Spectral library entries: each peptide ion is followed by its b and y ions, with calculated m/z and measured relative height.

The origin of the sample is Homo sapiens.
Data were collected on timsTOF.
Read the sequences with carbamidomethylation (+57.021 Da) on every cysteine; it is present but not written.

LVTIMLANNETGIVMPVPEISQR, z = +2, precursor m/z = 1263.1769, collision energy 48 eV
303.178;52 y(2)|314.207;43 b(3)|390.210;50 y(3)|503.294;31 y(4)|558.332;32 b(5)|671.416;46 b(6)|
729.389;97 y(6)|742.453;56 b(7)|828.457;34 y(7)|856.496;62 b(8)|925.510;71 y(8)|1056.551;100 y(9)|
1099.582;18 b(10)|1155.619;61 y(10)|1200.629;34 b(11)|1268.703;44 y(11)|1325.725;31 y(12)|1370.735;17 b(13)|
1426.772;25 y(13)|1469.803;36 b(14)|1600.844;35 b(15)|1669.858;24 y(15)

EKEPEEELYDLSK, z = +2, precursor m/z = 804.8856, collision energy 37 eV
234.145;9 y(2)|258.145;20 b(2)|347.229;16 y(3)|387.187;100 b(3)|462.256;17 y(4)|484.240;13 b(4)|
613.283;19 b(5)|625.319;30 y(5)|738.403;13 y(6)|742.325;6 b(6)|867.446;16 y(7)|871.368;9 b(7)|
984.452;5 b(8)|996.488;7 y(8)|1125.531;9 y(9)|1222.584;44 y(10)|1262.542;8 b(10)|1351.626;7 y(11)|
1375.626;18 b(11)|1462.658;6 b(12)

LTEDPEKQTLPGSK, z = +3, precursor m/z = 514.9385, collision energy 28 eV
215.139;10 b(2)|291.166;12 y(3)|388.219;60 y(4)|429.756;40 y(8) 2+|459.209;10 b(4)|501.303;9 y(5)|
521.756;6 b(9) 2+|542.803;71 y(10) 2+|600.317;33 y(11) 2+|602.351;11 y(6)|664.838;38 y(12) 2+|685.304;9 b(6)|
715.362;100 y(13) 2+|730.409;10 y(7)|813.399;9 b(7)|858.504;17 y(8)|941.457;7 b(8)|987.547;5 y(9)|
1042.505;7 b(9)|1084.600;5 y(10)|1155.589;6 b(10)

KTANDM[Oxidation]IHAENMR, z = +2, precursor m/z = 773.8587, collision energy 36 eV
306.159;72 y(2)|530.257;59 b(5)|549.245;89 y(4)|620.282;86 y(5)|677.292;45 b(6)|757.341;71 y(6)|
870.425;58 y(7)|927.435;33 b(8)|1017.460;38 y(8)|1127.515;56 b(10)|1246.530;100 y(10)|1317.567;30 y(11)|
1418.615;24 y(12)

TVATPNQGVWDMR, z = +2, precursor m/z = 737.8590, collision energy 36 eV
272.160;92 b(3)|306.159;83 y(2)|373.208;48 b(4)|421.186;24 y(3)|607.266;83 y(4)|706.334;62 y(5)|
763.356;58 y(6)|769.384;31 b(8)|868.452;100 b(9)|891.414;35 y(7)|1005.457;66 y(8)|1102.510;77 y(9)|
1274.595;46 y(11)

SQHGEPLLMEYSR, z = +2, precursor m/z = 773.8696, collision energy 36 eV
353.157;100 b(3)|410.178;91 b(4)|425.214;98 y(3)|539.221;64 b(5)|554.257;27 y(4)|636.274;55 b(6)|
685.297;36 y(5)|749.358;42 b(7)|798.381;62 y(6)|862.442;22 b(8)|993.482;27 b(9)|1008.518;89 y(8)|
1137.561;42 y(9)|1194.582;29 y(10)|1331.641;38 y(11)

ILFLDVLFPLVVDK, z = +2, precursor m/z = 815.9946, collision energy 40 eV
227.175;22 b(2)|361.208;56 y(3)|374.244;59 b(3)|460.277;58 y(4)|487.328;50 b(4)|602.355;67 b(5)|
670.413;100 y(6)|701.423;67 b(6)|814.507;37 b(7)|817.482;80 y(7)|930.566;69 y(8)|961.576;34 b(8)|
1029.634;31 y(9)|1144.661;88 y(10)|1257.745;33 y(11)|1270.781;19 b(11)|1404.814;22 y(12)

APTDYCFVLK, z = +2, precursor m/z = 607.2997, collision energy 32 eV
260.197;12 y(2)|359.265;8 y(3)|385.172;44 b(4)|506.334;15 y(4)|548.235;8 b(5)|666.364;76 y(5)|
708.266;10 b(6)|829.428;100 y(6)|855.334;13 b(7)|944.455;82 y(7)|954.403;10 b(8)|1045.502;26 y(8)|
1067.487;5 b(9)|1142.555;17 y(9)